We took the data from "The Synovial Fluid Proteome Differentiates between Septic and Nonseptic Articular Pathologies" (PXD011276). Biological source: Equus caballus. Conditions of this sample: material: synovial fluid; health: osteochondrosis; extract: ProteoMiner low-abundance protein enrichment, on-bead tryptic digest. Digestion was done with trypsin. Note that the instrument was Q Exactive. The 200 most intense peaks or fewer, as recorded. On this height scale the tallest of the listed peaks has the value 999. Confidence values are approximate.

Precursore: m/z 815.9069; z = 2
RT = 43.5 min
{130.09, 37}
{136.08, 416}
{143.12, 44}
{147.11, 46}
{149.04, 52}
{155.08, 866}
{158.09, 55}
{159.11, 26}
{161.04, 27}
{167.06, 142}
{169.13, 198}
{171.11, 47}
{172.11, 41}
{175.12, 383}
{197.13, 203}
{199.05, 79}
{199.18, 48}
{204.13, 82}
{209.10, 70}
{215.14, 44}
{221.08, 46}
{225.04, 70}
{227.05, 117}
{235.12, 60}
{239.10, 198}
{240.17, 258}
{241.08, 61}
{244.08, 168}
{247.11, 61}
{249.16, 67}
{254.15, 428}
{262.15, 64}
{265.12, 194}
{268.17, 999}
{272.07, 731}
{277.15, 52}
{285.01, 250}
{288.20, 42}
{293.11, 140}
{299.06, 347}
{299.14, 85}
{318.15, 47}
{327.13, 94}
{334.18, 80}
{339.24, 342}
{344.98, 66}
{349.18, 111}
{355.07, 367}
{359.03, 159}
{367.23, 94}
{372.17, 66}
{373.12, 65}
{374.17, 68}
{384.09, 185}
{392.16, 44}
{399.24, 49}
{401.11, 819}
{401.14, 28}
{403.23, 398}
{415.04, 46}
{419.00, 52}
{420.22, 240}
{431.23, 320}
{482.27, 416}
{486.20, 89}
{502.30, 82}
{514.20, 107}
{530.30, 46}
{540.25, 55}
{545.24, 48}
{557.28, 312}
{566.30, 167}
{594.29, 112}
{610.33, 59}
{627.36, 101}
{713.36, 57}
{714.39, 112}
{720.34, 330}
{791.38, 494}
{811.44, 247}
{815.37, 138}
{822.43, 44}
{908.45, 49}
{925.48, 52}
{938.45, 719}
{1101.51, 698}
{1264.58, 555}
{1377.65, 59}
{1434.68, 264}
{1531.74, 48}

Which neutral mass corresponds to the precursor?
First m/z − 1.00728, then × 2: 1629.799 Da.

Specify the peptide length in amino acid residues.
Number of residues: 14.

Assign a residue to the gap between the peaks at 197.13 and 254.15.
Delta = 57.02; match: glycine (G) (residue mass 57.02).

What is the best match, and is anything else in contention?
VPGLYYFAYHASSR, very high, 99%

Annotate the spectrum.
268.17 PGL internal | 938.45 y(8) | 1101.51 y(9) | 1264.58 y(10) | 791.38 y(7) | 254.15 b(3) | 136.08 imm(Y) | 175.12 y(1) | 339.24 a(4) | 720.34 y(6) | 431.23 PGLY internal | 557.28 y(5) | 1434.68 y(12) | 420.22 y(4) | 197.13 b(2) | 169.13 a(2) | 594.29 PGLYY internal | 349.18 y(3) | 367.23 b(4) | 502.30 a(5) | 334.18 GLY internal | 372.17 AYH internal | 262.15 y(2) | 1377.65 y(11) | 158.09 y(1)-NH3 | 540.25 y(5)-NH3 | 1531.74 y(13) | 545.24 YYFA internal | 530.30 b(5)

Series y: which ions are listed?
y1, y2, y3, y4, y5, y6, y7, y8, y9, y10, y11, y12 and y13.

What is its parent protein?
Adiponectin A (C1QB, F7BUV8), residues 163 to 176.

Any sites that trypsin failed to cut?
The peptide contains none.